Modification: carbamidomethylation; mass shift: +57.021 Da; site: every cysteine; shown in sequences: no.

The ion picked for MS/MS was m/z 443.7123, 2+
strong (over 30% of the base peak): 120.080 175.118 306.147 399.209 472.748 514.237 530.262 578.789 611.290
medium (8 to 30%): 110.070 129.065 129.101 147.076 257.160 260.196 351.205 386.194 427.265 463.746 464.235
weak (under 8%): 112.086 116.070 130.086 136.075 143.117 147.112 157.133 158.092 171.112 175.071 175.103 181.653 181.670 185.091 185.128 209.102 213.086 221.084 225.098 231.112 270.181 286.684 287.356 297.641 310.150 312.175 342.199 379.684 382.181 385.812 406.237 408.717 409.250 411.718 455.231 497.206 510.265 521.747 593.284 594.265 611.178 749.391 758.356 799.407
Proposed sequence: GAFPDSHR (confident)
Molecular formula: C38H55N13O12 | Calculated monoisotopic mass: 885.4093 Da | Precursor error: +0.8 ppm | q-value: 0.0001 | Protein: Acetolactate synthase large subunit IlvB1 (ilvB1, P9WG41) | Residues: 277-284 | Species: Mycobacterium tuberculosis | Residues whose order the peaks leave open: G1-A2
What each peak is:
175.118 y1
312.175 y2
399.209 y3
514.237 y4
611.290 y5
306.147 y5(2+)
758.356 y6
379.684 y6(2+)
129.065 b2
158.092 y1-NH3
382.181 y3-NH3
497.206 y4-NH3
593.284 y5-H2O
594.265 y5-NH3
297.641 y5-NH3(2+)
185.091 internal-PD-CO
213.086 internal-PD
225.098 internal-SH
110.070 immonium H
112.086 immonium R-NH3
120.080 immonium F

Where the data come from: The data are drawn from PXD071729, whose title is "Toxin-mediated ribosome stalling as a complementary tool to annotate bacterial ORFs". Sample: Mycobacterium tuberculosis H37Rv. Proteins were digested with trypsin. Recorded on Orbitrap Eclipse.